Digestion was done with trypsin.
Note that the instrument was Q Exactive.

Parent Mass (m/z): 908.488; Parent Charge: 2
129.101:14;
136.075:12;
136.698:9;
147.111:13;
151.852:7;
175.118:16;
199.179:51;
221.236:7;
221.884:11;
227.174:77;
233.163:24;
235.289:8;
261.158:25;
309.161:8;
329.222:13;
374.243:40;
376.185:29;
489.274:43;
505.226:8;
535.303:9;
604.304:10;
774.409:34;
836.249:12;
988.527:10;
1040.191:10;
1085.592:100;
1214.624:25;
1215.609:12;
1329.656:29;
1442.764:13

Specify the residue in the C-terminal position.
R (arginine).

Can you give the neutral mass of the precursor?
1814.961 Da, found by subtracting 1.00728 from the m/z and multiplying the difference by 2.

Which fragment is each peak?
m/z 175.12: y1
m/z 489.27: y4
m/z 604.30: y5
m/z 774.41: y7
m/z 988.53: y9
m/z 1085.59: y10
m/z 1214.62: y11
m/z 1329.66: y12
m/z 1442.76: y13
m/z 227.17: b2
m/z 374.24: b3
m/z 199.18: a2
m/z 233.16: internal LF-CO
m/z 261.16: internal LF
m/z 376.19: internal FLD
m/z 505.23: internal FLDE

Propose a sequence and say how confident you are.
ILFLDEPTLGLDVQSR (90%)

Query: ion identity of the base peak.
The annotation at m/z 1085.592 is y10, which stands for the last 10 residues (PTLGLDVQSR), charge 1+.

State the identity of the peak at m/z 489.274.
The peak at m/z 489.274 is y4: the last 4 residues (VQSR), charge 1+.

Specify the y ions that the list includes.
y1, y4, y5, y7, y9, y10, y11, y12 and y13.